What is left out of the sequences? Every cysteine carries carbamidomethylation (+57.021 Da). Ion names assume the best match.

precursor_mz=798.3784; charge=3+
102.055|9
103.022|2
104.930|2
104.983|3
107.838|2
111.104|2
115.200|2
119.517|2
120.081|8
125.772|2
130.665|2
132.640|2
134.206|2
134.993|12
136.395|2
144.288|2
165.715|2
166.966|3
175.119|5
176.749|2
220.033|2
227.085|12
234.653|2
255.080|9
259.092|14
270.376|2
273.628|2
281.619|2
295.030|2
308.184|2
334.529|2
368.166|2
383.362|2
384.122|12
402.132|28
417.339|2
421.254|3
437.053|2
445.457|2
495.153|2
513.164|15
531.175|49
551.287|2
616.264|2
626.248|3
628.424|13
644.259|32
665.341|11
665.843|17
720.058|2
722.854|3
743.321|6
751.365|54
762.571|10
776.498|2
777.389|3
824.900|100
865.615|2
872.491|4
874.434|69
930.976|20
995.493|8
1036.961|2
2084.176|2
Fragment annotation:
  102.055 immonium E
  120.081 immonium F
  175.119 y1
  259.092 int. EE
  551.287 y9^2
  628.424 y5
  665.341 y11^2
  665.843 y11^2 M+1
  722.854 y12^2
  751.365 y13^2
  824.900 y14^2
  872.491 y7
  874.434 y15^2
  930.976 y16^2
  995.493 y17^2
Best candidate: CLEELVFGDVENDEDALLRR selected as M+1 [fairly high, 90%]
Mods: only the fixed ones
From protein: U3 small nucleolar RNA-associated protein 18 homolog (UTP18, Q9Y5J1)
Protein positions: 90-109
Protein's organism: Homo sapiens
Order taken from the database: C1-E3, V10-E11, N12-D13, E14-D15, A16-R19

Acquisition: Source organism: Homo sapiens. Conditions of this sample: strain: U2OS; material: cells; extract: SUMO-modified peptides enriched; method: Q Exactive HF, fractionated; fraction: fraction 2. The proteins were cleaved with trypsin. Tandem mass spectra were obtained by HCD.